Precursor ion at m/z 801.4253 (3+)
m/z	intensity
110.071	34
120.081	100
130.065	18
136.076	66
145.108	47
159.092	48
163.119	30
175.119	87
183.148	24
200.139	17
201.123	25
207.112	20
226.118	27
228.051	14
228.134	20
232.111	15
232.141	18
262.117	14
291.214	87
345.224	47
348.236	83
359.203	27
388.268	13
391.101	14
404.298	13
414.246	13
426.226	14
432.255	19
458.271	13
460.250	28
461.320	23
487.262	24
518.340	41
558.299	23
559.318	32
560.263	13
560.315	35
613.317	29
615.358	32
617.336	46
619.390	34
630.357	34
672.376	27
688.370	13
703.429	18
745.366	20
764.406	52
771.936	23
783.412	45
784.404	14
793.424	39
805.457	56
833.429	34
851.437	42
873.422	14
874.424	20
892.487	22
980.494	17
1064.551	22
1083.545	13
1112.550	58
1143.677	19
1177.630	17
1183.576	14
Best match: (itraq4)-SVTQGFSFNILC(cam)VGETGIGK(itraq4)
Posterior probability: 0.99
Formula: C101[13C]6H172N26[15N]2O32S | Calculated mass: 2401.2555 Da | Precursor mass error: -0.6 ppm | Matched intensity: 47% | Cleavages seen: 15 of 19 | Species: Mus musculus | Neutral mass: 2401.254 Da | Stretches of unproven order: V2-T3, F8-N9, C12-V13, G14-E15
Ions assigned:
m/z 120.08: imm(F)
m/z 145.11: whole tag
m/z 200.14: int(NI-CO)
m/z 201.12: int(VT)
m/z 228.13: int(NI)
m/z 232.14: b1
m/z 262.12: int(FN)
m/z 291.21: y1
m/z 348.24: y2
m/z 414.25: b3-H2O
m/z 432.26: b3
m/z 461.32: y3
m/z 518.34: y4
m/z 560.32: b4
m/z 617.34: b5
m/z 619.39: y5
m/z 764.41: b6
m/z 805.46: y7
m/z 833.43: b7-H2O
m/z 851.44: b7
m/z 980.49: b8-H2O
m/z 1064.55: y9
m/z 1112.55: b9
m/z 1177.63: y10

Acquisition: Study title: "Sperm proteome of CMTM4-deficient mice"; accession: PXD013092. Sample species: Mus musculus. Recorded for this sample: material: sperm; itraq mix: Cmtm4 knockout and wild type. The digest was prepared with trypsin. Instrument of acquisition: Q Exactive.